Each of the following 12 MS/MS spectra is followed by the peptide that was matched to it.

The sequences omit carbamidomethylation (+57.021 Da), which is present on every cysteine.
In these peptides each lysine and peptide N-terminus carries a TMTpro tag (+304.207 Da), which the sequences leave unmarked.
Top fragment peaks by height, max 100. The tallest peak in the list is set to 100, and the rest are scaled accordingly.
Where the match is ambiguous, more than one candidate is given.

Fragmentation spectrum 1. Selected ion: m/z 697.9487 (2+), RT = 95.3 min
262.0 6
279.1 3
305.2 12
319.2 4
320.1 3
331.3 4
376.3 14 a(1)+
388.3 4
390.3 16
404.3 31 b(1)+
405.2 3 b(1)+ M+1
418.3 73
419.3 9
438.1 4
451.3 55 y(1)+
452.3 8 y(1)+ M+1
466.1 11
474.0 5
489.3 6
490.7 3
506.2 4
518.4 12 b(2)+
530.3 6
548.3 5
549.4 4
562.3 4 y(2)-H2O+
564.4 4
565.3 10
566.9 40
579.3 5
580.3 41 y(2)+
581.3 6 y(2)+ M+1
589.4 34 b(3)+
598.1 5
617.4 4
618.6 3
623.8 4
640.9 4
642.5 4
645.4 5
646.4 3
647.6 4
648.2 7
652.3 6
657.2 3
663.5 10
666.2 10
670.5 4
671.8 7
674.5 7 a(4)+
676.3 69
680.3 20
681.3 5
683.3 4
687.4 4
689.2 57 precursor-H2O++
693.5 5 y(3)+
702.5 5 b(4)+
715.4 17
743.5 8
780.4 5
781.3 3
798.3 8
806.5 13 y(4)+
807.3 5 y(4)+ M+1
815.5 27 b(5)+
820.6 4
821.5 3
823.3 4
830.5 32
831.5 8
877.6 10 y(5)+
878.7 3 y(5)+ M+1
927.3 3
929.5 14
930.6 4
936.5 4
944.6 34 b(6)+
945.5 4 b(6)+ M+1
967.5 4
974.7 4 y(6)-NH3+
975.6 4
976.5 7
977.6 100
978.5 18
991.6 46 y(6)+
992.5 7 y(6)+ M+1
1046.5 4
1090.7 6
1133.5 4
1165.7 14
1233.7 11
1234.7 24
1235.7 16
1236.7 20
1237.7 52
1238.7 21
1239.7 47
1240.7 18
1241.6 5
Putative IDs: {"VNAILEK": "99%"}
Modified residues: only the fixed ones
Formula: C51[13C]14H113N11[15N]4O17
Calculated monoisotopic mass: 1393.8790 Da
Cleavages seen: 6 of 6
Precursor neutral mass: 1393.883 Da
Residues the ladder does not order: none

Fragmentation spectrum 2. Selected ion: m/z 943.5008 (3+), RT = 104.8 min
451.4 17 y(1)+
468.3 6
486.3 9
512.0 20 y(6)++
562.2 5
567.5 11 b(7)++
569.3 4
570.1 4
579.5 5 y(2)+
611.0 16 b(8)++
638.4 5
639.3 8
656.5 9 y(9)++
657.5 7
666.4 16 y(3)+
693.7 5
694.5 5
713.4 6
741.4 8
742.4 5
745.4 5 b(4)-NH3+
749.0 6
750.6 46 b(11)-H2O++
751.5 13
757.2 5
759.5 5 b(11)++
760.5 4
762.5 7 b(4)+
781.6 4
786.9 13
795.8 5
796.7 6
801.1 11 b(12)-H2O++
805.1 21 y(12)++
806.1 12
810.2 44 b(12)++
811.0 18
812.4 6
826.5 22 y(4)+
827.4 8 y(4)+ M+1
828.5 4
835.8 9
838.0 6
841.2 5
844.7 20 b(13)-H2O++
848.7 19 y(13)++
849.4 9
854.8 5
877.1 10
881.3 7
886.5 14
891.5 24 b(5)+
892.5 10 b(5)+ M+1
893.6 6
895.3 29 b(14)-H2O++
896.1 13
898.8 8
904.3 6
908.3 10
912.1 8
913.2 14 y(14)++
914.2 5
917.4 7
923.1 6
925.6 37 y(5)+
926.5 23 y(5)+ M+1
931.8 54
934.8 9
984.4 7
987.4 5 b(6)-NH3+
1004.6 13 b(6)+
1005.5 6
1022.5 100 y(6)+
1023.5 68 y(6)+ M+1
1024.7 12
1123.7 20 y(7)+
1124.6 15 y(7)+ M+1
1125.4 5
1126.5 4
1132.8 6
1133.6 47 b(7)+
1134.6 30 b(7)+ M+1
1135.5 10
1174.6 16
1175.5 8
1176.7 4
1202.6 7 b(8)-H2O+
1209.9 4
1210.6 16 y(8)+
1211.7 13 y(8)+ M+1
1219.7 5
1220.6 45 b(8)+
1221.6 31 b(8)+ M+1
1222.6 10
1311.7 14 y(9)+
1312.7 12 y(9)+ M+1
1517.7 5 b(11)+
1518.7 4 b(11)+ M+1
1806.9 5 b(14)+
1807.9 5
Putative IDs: {"QDTLELESPSLTSTPVCSQK": "99%"}
Modified residues: only the fixed ones
Formula: C108[13C]14H204N26[15N]4O43S
Calculated monoisotopic mass: 2827.4770 Da
Cleavages seen: 14 of 19
Precursor neutral mass: 2827.481 Da
Residues the ladder does not order: Q1-L4, P9-L11

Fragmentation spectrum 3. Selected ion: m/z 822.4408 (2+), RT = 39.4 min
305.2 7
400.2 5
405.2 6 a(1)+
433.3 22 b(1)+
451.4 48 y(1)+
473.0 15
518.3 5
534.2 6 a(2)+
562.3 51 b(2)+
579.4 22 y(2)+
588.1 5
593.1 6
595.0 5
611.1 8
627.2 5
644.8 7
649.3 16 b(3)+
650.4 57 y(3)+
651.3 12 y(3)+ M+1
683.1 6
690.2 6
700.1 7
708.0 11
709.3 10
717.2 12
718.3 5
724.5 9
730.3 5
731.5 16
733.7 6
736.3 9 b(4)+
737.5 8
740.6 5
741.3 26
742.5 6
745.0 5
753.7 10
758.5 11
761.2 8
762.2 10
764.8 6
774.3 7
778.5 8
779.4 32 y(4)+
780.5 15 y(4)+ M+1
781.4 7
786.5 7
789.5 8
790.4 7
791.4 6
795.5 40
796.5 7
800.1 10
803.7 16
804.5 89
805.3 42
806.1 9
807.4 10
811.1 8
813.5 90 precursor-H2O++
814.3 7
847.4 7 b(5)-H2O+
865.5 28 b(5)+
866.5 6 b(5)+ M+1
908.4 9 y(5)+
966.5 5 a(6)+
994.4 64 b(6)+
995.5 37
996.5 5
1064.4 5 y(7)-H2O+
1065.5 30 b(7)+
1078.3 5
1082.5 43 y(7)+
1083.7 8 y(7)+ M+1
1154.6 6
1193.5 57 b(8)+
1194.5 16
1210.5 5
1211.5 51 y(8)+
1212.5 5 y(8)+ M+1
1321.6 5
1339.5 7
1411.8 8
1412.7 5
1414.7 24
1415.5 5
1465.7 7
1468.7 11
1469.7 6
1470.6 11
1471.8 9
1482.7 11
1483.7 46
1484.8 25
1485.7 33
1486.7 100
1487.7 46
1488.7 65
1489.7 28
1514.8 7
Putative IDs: {"QESSEEAQK": "99%"}
Modified residues: only the fixed ones
Formula: C56[13C]14H116N14[15N]4O26
Calculated monoisotopic mass: 1642.8659 Da
Cleavages seen: 8 of 8
Precursor neutral mass: 1642.867 Da
Residues the ladder does not order: none

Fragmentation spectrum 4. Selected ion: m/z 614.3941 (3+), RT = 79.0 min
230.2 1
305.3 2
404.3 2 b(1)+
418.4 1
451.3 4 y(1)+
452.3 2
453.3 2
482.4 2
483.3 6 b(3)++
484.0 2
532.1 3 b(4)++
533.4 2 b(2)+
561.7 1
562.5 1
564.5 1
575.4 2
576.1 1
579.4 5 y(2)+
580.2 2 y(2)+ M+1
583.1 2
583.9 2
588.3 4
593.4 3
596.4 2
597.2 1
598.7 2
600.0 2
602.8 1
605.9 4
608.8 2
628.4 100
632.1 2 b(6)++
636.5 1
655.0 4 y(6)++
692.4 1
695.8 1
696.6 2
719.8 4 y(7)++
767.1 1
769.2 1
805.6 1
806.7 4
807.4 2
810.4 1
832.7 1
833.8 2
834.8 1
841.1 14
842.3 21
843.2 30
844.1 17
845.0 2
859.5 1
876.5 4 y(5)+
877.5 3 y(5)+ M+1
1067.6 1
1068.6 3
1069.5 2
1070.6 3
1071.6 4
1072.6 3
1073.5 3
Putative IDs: {"VEKPSLQK": "90%"}
Modified residues: only the fixed ones
Formula: C65[13C]21H148N14[15N]6O22
Calculated monoisotopic mass: 1840.1604 Da
Cleavages seen: 6 of 7
Precursor neutral mass: 1840.160 Da
Residues the ladder does not order: S5-L6

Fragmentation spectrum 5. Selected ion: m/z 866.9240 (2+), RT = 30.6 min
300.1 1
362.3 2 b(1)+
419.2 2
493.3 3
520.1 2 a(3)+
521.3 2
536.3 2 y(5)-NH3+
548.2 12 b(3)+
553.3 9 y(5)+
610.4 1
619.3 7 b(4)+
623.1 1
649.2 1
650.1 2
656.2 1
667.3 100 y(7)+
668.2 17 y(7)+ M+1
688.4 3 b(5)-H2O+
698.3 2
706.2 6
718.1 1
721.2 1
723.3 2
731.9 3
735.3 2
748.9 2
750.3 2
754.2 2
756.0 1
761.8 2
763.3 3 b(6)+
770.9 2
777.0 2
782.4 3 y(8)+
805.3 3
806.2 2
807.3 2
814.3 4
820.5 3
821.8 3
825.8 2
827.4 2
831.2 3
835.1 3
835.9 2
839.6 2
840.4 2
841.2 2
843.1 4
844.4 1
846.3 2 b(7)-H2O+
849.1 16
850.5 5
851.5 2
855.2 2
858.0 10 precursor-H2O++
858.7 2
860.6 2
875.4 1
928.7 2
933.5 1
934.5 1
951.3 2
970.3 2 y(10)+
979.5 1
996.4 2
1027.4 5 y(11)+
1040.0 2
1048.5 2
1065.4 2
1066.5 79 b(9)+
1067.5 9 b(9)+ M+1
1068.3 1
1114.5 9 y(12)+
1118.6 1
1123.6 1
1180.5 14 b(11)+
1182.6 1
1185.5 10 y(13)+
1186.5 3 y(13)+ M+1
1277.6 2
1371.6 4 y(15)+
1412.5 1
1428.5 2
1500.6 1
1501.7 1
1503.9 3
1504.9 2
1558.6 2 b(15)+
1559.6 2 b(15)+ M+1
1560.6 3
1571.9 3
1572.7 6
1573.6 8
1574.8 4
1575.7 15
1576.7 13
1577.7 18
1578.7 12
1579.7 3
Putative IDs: {"GGEASGTSDGGPPPSR": "99%"}
Modified residues: only the fixed ones
Formula: C64[13C]7H114N20[15N]2O28
Calculated monoisotopic mass: 1731.8348 Da
Cleavages seen: 9 of 15
Precursor neutral mass: 1731.833 Da
Residues the ladder does not order: G2-E3, T7-S8, P12-S15

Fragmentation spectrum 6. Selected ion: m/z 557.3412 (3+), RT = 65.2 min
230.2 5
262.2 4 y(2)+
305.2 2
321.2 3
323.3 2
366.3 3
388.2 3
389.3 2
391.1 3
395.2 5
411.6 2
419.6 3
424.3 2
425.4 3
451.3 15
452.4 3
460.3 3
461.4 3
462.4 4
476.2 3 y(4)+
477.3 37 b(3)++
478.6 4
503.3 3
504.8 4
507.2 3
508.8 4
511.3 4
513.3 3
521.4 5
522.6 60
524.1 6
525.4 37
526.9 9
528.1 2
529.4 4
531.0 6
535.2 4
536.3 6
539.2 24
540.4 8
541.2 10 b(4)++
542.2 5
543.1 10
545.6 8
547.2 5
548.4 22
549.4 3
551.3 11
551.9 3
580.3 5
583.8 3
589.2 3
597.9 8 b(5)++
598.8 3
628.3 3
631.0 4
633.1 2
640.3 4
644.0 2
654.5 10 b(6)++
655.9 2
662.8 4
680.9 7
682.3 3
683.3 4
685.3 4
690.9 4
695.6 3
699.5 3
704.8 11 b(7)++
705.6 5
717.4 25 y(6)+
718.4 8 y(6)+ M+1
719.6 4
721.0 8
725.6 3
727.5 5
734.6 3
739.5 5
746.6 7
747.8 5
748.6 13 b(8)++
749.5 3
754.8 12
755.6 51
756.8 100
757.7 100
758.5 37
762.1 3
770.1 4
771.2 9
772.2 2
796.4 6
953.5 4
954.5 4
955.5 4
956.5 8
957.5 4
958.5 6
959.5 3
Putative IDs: {"TKDQILTSR": "90%"}
Modified residues: only the fixed ones
Formula: C60[13C]14H130N16[15N]4O22
Calculated monoisotopic mass: 1669.0020 Da
Cleavages seen: 6 of 8
Precursor neutral mass: 1669.002 Da
Residues the ladder does not order: T1-D3

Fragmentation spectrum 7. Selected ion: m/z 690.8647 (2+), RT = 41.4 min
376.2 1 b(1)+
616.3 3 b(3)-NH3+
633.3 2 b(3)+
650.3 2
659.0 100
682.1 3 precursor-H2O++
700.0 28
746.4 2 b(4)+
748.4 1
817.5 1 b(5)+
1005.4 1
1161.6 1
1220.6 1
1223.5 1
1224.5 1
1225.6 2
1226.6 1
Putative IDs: {"AQEIAM(ox)QNR": "90%"}
Modified residues: oxidation on M6
Formula: C50[13C]7H98N16[15N]2O19S
Calculated monoisotopic mass: 1379.7152 Da
Cleavages seen: 4 of 8
Precursor neutral mass: 1379.715 Da
Residues the ladder does not order: Q2-E3, M6-R9

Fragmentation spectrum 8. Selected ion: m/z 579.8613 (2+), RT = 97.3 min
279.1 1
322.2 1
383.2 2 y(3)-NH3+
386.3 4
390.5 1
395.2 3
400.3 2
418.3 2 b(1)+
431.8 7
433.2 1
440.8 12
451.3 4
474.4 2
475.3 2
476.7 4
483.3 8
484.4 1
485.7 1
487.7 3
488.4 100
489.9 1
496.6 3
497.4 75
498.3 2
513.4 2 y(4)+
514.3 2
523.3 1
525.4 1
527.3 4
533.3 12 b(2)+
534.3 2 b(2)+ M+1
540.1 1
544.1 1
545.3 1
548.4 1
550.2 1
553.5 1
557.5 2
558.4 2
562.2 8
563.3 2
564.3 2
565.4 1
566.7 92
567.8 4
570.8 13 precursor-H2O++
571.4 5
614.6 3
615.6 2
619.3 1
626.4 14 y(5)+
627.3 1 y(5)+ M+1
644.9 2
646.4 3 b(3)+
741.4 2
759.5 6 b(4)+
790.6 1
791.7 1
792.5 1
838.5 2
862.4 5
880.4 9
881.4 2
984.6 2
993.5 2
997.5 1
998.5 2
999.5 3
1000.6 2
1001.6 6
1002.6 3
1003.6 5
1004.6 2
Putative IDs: {"LDLLPQR": "90%"}
Modified residues: only the fixed ones
Formula: C46[13C]7H92N12[15N]2O14
Calculated monoisotopic mass: 1157.7093 Da
Cleavages seen: 4 of 6
Precursor neutral mass: 1157.708 Da
Residues the ladder does not order: P5-R7

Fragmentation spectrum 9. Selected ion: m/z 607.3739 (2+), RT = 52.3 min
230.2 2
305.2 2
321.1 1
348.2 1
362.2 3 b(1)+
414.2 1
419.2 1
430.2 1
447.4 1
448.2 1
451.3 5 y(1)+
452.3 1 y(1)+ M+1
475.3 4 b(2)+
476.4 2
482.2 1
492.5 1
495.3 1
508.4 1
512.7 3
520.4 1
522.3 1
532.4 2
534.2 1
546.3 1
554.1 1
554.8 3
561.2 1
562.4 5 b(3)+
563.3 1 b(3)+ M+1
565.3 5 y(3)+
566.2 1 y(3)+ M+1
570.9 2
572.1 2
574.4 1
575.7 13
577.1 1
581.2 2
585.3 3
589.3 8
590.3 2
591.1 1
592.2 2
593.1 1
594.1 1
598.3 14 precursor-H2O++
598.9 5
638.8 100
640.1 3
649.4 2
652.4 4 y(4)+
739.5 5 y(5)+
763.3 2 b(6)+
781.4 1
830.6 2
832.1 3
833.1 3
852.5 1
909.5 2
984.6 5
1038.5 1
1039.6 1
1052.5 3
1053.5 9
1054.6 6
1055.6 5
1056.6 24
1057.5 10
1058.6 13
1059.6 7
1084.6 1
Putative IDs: {"GLSSGGK": "90%"}
Modified residues: only the fixed ones
Formula: C40[13C]14H94N10[15N]4O16
Calculated monoisotopic mass: 1212.7323 Da
Cleavages seen: 5 of 6
Precursor neutral mass: 1212.733 Da
Residues the ladder does not order: none

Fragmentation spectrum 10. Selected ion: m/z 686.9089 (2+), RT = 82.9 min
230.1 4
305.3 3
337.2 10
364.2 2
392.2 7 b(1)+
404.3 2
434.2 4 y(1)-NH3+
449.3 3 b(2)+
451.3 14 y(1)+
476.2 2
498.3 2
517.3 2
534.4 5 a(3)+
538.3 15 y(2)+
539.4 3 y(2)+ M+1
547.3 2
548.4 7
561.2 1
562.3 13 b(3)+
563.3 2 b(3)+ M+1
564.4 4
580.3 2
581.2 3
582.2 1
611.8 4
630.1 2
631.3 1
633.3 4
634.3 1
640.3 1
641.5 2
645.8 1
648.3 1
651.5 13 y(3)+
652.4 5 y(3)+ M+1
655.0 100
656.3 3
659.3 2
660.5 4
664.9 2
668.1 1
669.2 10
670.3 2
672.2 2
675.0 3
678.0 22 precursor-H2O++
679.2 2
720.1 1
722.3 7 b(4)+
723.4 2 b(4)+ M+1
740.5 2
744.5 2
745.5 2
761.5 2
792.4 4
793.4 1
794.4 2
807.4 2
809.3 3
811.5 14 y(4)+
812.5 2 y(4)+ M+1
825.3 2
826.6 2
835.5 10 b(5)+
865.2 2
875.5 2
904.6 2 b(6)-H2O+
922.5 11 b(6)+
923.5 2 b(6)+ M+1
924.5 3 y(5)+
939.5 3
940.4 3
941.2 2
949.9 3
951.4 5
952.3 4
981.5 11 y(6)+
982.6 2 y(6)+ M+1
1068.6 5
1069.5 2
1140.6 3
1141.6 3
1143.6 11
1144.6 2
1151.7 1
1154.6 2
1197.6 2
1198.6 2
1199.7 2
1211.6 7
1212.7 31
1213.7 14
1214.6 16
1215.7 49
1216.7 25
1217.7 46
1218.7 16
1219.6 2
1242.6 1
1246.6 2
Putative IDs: {"SGLCLSK": "99%"}
Modified residues: only the fixed ones
Formula: C47[13C]14H107N11[15N]4O17S
Calculated monoisotopic mass: 1371.8041 Da
Cleavages seen: 6 of 6
Precursor neutral mass: 1371.803 Da
Residues the ladder does not order: none

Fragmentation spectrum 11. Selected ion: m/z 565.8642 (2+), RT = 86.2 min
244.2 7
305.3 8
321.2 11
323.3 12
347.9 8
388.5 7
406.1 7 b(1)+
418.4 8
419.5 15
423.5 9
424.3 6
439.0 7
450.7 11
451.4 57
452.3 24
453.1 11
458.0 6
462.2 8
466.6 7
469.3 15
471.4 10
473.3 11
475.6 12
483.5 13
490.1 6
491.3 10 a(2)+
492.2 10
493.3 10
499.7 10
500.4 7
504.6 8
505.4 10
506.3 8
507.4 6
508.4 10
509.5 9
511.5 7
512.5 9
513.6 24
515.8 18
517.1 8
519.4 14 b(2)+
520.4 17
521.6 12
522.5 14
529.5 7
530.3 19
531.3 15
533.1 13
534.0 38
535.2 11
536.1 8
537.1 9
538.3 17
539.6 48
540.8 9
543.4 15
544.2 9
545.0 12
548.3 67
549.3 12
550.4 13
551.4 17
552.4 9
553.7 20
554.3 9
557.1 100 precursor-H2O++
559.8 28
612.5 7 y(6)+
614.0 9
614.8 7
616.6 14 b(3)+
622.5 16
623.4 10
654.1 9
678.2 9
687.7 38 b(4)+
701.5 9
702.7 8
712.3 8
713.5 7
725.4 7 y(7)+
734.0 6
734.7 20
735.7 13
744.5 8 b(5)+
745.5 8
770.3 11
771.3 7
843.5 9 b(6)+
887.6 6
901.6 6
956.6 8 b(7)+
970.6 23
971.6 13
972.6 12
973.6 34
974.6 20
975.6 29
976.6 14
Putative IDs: {"TLPAGVLR": "90%"}
Modified residues: only the fixed ones
Formula: C45[13C]7H92N12[15N]2O13
Calculated monoisotopic mass: 1129.7144 Da
Cleavages seen: 7 of 7
Precursor neutral mass: 1129.714 Da
Residues the ladder does not order: none

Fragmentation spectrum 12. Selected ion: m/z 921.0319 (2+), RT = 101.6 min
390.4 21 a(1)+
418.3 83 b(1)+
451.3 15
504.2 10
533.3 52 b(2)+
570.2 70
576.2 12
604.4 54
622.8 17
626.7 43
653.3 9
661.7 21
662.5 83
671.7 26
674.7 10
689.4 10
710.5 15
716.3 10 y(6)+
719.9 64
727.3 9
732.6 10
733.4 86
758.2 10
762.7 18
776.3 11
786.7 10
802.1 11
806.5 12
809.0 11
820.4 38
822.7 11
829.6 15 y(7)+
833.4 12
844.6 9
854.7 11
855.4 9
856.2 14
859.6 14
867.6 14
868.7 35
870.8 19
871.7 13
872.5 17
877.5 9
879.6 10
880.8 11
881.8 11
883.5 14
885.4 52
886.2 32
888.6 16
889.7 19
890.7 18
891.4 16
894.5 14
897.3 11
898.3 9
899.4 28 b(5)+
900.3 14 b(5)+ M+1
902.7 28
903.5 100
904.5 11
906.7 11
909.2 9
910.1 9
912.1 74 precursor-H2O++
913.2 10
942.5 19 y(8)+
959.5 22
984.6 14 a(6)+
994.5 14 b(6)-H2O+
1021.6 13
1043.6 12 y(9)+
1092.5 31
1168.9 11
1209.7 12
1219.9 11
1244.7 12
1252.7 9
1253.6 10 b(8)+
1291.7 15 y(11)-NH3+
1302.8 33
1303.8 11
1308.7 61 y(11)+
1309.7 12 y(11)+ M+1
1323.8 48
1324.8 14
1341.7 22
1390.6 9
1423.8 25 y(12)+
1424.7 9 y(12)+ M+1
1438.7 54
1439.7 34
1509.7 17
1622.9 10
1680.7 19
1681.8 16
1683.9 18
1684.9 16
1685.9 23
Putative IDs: {"IDQHTLLQSIVNR": "99%"}
Modified residues: only the fixed ones
Formula: C74[13C]7H138N22[15N]2O24
Calculated monoisotopic mass: 1840.0491 Da
Cleavages seen: 7 of 12
Precursor neutral mass: 1840.049 Da
Residues the ladder does not order: Q3-H4, S9-R13

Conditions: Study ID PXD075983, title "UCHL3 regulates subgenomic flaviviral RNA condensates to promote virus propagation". Species of origin: Homo sapiens. Proteins were cut into peptides with trypsin. For these measurements the instrument was Q Exactive HF and fragmentation was done by CID. Fragment m/z values are accurate only to about 0.5.